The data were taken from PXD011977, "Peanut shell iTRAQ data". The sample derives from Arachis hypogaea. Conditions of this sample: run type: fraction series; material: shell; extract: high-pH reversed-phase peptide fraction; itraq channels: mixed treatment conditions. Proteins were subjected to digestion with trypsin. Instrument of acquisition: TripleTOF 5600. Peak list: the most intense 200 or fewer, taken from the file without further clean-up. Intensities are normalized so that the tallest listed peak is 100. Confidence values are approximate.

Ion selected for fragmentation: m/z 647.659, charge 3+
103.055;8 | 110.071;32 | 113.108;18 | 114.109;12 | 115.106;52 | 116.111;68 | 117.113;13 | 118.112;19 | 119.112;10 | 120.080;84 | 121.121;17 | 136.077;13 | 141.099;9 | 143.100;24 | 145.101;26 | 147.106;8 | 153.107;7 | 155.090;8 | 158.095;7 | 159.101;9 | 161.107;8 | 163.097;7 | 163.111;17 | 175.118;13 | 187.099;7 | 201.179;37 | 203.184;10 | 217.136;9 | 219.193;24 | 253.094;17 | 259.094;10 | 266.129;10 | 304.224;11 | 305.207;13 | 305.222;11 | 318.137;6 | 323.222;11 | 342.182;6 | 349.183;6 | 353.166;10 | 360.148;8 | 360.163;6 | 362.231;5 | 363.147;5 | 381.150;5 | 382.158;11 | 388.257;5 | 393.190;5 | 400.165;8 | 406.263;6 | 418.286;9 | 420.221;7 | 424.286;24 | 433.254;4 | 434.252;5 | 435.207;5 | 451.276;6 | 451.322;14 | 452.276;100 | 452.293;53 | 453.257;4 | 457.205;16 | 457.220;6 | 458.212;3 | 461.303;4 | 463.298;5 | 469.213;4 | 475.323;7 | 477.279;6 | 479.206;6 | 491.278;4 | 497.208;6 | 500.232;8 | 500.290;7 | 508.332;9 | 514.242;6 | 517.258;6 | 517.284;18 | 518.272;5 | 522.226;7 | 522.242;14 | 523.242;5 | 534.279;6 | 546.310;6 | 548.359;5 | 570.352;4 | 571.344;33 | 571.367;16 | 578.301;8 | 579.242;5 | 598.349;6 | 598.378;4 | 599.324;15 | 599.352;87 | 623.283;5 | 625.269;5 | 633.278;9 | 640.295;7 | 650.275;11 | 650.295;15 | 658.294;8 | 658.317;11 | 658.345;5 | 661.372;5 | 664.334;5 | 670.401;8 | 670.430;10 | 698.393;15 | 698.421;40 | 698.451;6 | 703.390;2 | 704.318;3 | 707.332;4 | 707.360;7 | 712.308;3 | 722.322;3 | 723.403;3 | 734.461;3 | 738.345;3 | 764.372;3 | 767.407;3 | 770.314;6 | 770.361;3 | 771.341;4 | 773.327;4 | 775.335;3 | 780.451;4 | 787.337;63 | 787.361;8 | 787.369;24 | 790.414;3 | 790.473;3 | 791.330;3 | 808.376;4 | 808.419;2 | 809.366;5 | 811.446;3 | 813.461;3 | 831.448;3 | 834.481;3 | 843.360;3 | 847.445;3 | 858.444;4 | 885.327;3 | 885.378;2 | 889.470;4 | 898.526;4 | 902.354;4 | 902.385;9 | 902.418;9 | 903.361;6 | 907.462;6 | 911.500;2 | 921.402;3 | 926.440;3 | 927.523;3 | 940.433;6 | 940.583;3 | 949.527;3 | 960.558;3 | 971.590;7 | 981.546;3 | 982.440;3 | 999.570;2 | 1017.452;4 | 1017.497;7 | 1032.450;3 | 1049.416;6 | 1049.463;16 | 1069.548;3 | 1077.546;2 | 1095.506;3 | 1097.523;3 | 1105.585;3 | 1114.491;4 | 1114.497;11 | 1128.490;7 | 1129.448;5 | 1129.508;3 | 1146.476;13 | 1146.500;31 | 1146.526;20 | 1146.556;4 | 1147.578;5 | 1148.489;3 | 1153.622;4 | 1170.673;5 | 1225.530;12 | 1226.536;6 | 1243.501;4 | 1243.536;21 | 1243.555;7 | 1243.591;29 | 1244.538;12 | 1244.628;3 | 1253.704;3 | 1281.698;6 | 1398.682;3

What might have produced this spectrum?
(itraq8)-FFVPPFDHQSMRE (almost certain)

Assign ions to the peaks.
110.07 imm(H), 113.11 reporter, 114.11 reporter, 115.11 reporter, 116.11 reporter, 117.11 reporter, 118.11 reporter, 119.11 reporter, 121.12 reporter, 342.18 int(PPF), 381.15 int(DHQ), 400.17 int(FDH), 424.29 a1, 435.21 y3, 452.28 b1, 522.24 y4, 523.24 y4 iso1, 571.34 a2, 599.35 b2, 633.28 y5-NH3, 650.30 y5, 670.43 a3, 698.42 b3, 712.31 int(PFDHQS), 770.31 y6-NH3, 787.36 y6, 902.39 y7, 1049.46 y8, 1128.49 y9-H2O, 1146.50 y9, 1225.53 y10-H2O, 1226.54 y10-H2O iso1, 1243.56 y10

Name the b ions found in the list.
b1, b2 and b3.

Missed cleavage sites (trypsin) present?
1, located after R12.